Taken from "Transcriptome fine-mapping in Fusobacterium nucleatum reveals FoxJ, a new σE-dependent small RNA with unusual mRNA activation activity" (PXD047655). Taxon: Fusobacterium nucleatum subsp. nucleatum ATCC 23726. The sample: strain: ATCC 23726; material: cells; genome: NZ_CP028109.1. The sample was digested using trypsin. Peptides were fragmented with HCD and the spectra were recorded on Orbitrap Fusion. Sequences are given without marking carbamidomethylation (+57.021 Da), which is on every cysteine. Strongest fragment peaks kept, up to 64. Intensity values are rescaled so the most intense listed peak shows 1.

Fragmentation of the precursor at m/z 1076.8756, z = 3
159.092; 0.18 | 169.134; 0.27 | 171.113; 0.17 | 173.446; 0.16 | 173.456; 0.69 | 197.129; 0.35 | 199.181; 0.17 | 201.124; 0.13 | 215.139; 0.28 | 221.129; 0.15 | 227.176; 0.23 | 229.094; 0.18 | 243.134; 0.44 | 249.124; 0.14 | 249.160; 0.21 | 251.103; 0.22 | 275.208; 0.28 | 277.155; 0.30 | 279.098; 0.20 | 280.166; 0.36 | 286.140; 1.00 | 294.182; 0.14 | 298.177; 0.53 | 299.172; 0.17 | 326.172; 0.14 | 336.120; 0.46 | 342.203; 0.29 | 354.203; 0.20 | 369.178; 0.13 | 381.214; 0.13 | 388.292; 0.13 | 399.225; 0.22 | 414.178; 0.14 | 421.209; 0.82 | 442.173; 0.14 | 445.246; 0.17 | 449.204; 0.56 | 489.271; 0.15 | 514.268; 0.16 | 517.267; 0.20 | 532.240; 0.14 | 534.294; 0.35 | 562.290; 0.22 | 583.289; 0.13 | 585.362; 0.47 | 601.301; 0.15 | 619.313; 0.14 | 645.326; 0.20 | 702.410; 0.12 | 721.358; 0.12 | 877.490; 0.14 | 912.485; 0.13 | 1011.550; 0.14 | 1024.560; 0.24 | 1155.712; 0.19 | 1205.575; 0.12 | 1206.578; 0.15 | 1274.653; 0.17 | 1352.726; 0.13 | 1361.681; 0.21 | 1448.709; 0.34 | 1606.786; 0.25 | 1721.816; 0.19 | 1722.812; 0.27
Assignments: b3 = 286.14, a4 = 421.21, b4 = 449.20, int(TPV) = 298.18, int(GDY) = 336.12, int(TPV-H2O) = 280.17, a5 = 534.29, y12 = 1448.71, y2 = 275.21, y15 isotope = 1722.81, y14 = 1606.79, y8 = 1024.56, b5 = 562.29, int(TPVT) = 399.23, y11 = 1361.68, y15 = 1721.82, y10 = 1274.65, int(PVTF) = 445.25, b2 = 171.11, y7 = 877.49, int(PVTFSS) = 619.31, y3 = 388.29
Peptide call: LGDYILTPVTFSSIDSASSSYFNNNFIKK
Confidence in the match: 0.90
Mods: none
Formula: C148H222N34O47
Theoretical neutral mass: 3227.6027 Da
Precursor error: +0.7 ppm
Matched intensity: 46%
Bond coverage: 13 of 28
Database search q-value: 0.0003
From protein: Uncharacterized protein (HMPREF0397_0878, D5RCE3)
Taxon: Fusobacterium nucleatum